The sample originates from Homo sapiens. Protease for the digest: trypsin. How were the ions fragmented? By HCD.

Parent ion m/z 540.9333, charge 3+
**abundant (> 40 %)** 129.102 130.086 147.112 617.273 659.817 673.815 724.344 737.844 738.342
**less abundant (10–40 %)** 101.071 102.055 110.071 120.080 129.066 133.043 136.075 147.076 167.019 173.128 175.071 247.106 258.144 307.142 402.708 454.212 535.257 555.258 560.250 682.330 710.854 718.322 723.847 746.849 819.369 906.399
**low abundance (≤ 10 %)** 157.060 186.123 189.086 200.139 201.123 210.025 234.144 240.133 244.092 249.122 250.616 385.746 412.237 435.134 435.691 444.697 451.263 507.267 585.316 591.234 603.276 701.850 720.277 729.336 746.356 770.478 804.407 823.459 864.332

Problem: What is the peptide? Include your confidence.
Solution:
  [Gln->pyro-Glu]-QYC[Carbamidomethyl]RESGVRNLQK (98%)

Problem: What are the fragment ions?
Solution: 147.112 [y1 +K], 451.263 [y8^2], 435.134 [b3 +[Gln->pyro-Glu]-QYC[Carbamidomethyl]], 591.234 [b4 +R], 720.277 [b5 +E], 864.332 [b7 +SG], 560.250 [b9^2 +VR], 617.273 [b10^2 +N], 673.815 [b11^2 +L], 737.844 [b12^2 +Q], 129.102 [y1-H2O], 130.086 [y1-NH3], 258.144 [y2-NH3], 507.267 [y9-NH3^2], 585.316 [y10-NH3^2], 729.336 [b12-NH3^2], 247.106 [a2], 535.257 [precursor-NH3^3], 101.071 [Q immonium], 102.055 [E immonium], 133.043 [C(cam) immonium], 136.075 [Y immonium], 738.342 [b12^2 iso1]

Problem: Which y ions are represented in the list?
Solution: y1 and y8.

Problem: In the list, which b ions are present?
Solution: b3, b4, b5, b7, b9, b10, b11 and b12.

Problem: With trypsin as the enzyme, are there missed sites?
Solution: 2 altogether: after R4 and R9.

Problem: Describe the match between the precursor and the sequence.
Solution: Compared with the calculated m/z (540.9352), the error amounts to -3.5 ppm.